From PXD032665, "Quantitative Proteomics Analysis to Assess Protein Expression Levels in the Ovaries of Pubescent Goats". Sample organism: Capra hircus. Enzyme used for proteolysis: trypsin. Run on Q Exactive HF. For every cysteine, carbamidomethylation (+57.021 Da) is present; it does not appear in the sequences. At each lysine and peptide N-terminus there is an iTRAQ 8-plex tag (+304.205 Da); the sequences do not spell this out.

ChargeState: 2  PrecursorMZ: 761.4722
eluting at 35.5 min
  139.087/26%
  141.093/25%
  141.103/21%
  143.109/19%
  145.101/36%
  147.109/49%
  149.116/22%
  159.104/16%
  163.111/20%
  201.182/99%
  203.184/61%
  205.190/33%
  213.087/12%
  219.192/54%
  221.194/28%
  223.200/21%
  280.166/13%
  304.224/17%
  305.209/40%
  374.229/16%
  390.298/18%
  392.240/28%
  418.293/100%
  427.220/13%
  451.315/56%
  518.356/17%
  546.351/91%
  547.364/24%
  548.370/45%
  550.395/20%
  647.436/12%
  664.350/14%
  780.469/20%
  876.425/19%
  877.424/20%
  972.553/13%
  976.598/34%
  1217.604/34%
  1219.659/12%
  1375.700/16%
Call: LQPVTEVK
Confidence: almost certain
Formula: C55[13C]14H120N16[15N]2O19; Calculated monoisotopic mass: 1520.9388 Da
Fragment assignments: 305.209 cleaved tag, 390.298 a_1, 418.293 b_1, 451.315 y_1, 518.356 a_2, 546.351 b_2, 780.469 y_4, 972.553 b_6, 976.598 y_6